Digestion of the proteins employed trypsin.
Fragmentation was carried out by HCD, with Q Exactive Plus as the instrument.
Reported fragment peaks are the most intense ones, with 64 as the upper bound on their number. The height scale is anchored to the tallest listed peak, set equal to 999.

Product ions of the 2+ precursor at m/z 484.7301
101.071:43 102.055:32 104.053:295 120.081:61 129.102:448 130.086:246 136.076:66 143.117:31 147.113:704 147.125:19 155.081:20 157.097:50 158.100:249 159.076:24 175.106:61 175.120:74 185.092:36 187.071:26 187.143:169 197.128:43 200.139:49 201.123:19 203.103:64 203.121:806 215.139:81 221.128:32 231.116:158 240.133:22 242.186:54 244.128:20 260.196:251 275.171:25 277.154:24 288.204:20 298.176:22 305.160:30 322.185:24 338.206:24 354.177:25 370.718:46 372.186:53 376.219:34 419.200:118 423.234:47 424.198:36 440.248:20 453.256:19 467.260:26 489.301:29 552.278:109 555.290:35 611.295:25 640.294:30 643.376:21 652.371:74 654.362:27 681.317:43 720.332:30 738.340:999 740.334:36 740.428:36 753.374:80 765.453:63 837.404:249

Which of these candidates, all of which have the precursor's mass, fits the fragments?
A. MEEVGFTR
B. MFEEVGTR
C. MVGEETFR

Candidate C, MVGEETFR. Counting the matched b and y ions gives 3 for A, 2 for B and 8 for C.

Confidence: 99%
Matched peaks: 738.340 [y(6)], 203.121 [a(2)], 129.102 [int(VG-CO)], 104.053 [imm. M], 837.404 [y(7)], 231.116 [b(2)], 552.278 [y(4)], 175.120 [y(1)], 120.081 [imm. F], 157.097 [int(VG)], 423.234 [y(3)], 681.317 [y(5)], 102.055 [imm. E], 720.332 [y(6)-H2O], 305.160 [y(2)-NH3], 187.071 [int(GE)], 322.185 [y(2)], 159.076 [int(GE-CO)]